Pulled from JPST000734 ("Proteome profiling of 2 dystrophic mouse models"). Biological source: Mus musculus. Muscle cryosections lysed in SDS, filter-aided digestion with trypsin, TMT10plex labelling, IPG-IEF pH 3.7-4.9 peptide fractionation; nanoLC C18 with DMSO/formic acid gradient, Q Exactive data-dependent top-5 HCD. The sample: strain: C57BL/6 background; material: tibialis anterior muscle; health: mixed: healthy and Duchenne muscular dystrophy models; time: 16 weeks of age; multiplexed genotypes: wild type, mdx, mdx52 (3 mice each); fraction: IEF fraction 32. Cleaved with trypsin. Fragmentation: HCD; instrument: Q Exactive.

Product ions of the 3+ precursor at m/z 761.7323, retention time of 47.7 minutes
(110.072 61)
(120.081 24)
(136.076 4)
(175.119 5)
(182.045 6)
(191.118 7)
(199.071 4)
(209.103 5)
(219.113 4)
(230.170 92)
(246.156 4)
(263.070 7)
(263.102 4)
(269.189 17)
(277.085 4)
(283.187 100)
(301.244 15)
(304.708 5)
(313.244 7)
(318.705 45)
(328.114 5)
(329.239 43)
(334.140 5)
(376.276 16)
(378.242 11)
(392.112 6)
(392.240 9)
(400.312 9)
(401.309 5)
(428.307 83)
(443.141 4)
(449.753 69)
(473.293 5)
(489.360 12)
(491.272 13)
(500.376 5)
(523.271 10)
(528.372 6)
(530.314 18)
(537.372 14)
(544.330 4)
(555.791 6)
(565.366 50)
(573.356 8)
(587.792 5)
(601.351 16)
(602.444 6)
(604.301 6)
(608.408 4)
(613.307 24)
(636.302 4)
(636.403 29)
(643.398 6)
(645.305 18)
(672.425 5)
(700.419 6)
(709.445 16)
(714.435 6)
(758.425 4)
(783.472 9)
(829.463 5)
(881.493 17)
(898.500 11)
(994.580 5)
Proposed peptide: [TMT6plex]-VVHAFDM[Oxidation]EDLGDK[TMT6plex]AVY
Assignment confidence: high, 99%
Molecular formula: C97[13C]8H161N21[15N]2O31S
Monoisotopic mass: 2282.1659 Da
Matched intensity: 81%
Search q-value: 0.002
Organism: Mus musculus
Precursor neutral mass: 2282.175 Da
Cleavage: one end was not made by the enzyme
Stretches of unproven order: G11-D12, K13-Y16
Ions assigned: y4 = 709.445 | y6 +GD = 881.493 | y7 +L = 994.580 | b1 +[TMT6plex]-V = 329.239 | b2 +V = 428.307 | b3 +H = 565.366 | b3++ = 283.187 | b4 +A = 636.403 | b4++ = 318.705 | b5 +F = 783.472 | b5++ = 392.240 | b6 +D = 898.500 | b6++ = 449.753 | b7++ +M[Oxidation] = 523.271 | b8++ +E = 587.792 | b9++ +D = 645.305 | b9-H2O++ = 636.302 | a1 = 301.244 | a2 = 400.312 | a3 = 537.372 | a4 = 608.408 | AF-CO internal = 191.118 | HA internal = 209.103 | AF internal = 219.113 | DM[Oxidation] internal = 263.070 | FD internal = 263.102 | M[Oxidation]E internal = 277.085 | AFD internal = 334.140 | DM[Oxidation]E internal = 392.112 | DK[TMT6plex] internal = 473.293 | K[TMT6plex]AV internal = 528.372 | GDK[TMT6plex] internal = 530.314 | DK[TMT6plex]A internal = 544.330 | GDK[TMT6plex]A internal = 601.351 | LGDK[TMT6plex] internal = 643.398 | Imm-H = 110.072 | Imm-F = 120.081 | Imm-Y = 136.076 | whole tag = 230.170